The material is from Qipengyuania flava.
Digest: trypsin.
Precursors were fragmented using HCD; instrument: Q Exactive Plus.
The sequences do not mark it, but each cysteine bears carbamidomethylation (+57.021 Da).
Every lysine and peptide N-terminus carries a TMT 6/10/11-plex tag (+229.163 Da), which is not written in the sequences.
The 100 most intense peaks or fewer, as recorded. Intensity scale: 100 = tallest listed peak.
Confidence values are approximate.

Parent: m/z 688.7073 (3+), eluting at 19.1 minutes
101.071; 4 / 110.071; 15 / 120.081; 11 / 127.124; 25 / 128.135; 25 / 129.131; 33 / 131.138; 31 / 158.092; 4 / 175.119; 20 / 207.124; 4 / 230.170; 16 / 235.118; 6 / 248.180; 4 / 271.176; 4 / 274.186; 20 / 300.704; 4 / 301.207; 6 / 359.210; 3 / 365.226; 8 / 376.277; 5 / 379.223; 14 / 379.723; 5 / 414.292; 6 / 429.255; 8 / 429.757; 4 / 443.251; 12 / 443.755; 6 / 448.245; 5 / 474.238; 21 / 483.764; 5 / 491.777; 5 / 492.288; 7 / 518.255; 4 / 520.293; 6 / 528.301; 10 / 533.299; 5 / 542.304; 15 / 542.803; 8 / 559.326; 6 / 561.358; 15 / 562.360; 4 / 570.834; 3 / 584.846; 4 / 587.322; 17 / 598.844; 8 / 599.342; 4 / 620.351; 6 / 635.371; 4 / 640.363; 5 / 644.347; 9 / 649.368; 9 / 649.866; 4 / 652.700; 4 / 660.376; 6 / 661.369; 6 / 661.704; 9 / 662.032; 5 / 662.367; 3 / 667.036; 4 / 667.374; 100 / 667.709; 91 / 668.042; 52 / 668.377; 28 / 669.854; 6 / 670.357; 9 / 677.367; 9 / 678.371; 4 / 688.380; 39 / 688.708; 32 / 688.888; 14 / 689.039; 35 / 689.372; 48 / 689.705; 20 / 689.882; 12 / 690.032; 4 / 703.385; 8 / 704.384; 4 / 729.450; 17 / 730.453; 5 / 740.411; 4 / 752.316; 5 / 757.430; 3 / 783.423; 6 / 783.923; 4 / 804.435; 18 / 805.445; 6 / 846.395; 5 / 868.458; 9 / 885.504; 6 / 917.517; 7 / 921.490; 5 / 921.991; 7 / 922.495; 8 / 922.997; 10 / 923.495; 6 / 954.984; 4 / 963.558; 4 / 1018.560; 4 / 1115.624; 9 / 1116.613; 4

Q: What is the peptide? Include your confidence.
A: IREEQPTITM(ox)QGFLR (99%)

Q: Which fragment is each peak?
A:
precursor-CH4SO+++ 667.374
precursor-CH4SO+++ isotope 667.709
precursor-CH4SO+++ 2nd isotope 668.042
precursor+++ 2nd isotope 689.372
precursor+++ isotope 689.039
reporter ion 129.131
precursor+++ 688.708
reporter ion 131.138
precursor-CH4SO+++ 3rd isotope 668.377
reporter ion 127.124
reporter ion 128.135
y1 175.119
precursor+++ 3rd isotope 689.705
y7-CH4SO 804.435
whole tag 230.170
b7++ 542.304
b4++ 379.223
b5++ 443.251
Imm-F 120.081
b5-NH3 868.458
y10-CH4SO 1115.624
b9++ 649.368
b8++ 598.844
y6-CH4SO 703.385
b7++ isotope 542.803
y8-CH4SO 917.517
y4 492.288
y5 620.351
b5++ isotope 443.755
y7-CH4SO isotope 805.445
b5 885.504
b9-H2O++ 640.363
b6++ 491.777
b4++ isotope 379.723
b7-H2O++ 533.299
y9-CH4SO 1018.560
y1-NH3 158.092
y6-CH4SO isotope 704.384
b4-NH3 740.411
Imm-Q 101.071
b9++ isotope 649.866
b8++ isotope 599.342
y2-NH3 271.176
b4 757.430

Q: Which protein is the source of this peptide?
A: Parvulin-like PPIase (D0Y83_11290, A0A5P6NCK3), residues 73 to 87.